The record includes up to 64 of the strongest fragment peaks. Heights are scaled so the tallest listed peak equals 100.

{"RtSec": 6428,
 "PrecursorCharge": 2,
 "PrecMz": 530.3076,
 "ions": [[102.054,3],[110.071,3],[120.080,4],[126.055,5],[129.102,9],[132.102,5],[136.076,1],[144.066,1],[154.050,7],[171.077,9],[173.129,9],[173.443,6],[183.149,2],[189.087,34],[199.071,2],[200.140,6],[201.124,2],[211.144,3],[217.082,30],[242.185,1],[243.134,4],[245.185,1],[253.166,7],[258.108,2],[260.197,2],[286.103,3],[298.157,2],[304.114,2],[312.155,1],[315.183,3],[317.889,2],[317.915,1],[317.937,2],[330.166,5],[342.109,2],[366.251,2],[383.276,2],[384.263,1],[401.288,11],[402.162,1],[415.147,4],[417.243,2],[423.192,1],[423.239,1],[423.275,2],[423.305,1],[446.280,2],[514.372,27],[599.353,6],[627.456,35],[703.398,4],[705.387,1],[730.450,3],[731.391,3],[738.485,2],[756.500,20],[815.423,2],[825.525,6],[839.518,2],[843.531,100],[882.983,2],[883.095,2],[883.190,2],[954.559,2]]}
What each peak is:
y1 +L: 132.102
y2 +L: 245.185
y3 +R: 401.288
y4 +L: 514.372
y5 +I: 627.456
y6 +E: 756.500
y7 +S: 843.531
b2 +SE: 217.082
b3 +S: 304.114
b7: 815.423
y3-H2O: 383.276
y3-NH3: 384.263
y6-H2O: 738.485
y7-H2O: 825.525
y8-H2O: 954.559
b2-H2O: 199.071
b3-H2O: 286.103
b4-H2O: 415.147
a2: 189.087
internal-EI: 243.134
internal-SEI-H2O: 312.155
internal-SEI: 330.166
immonium E: 102.054
Peptide candidates:
* SESEILRLL (99%)
Modifications: none; Monoisotopic mass: 1058.5972 Da; Mass error: +3.3 ppm; Backbone bonds with an ion: 7 of 8; Protein: 2-5A-dependent ribonuclease (RNASEL, Q05823); Organism: Homo sapiens; Residues whose order the peaks leave open: S1-E2

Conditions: Source organism: Homo sapiens. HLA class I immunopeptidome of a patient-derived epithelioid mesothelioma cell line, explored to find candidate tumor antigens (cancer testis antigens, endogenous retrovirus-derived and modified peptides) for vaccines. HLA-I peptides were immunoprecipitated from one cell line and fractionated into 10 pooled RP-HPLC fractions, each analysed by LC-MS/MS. Enzyme: none (no digestion step). Run on Orbitrap Fusion.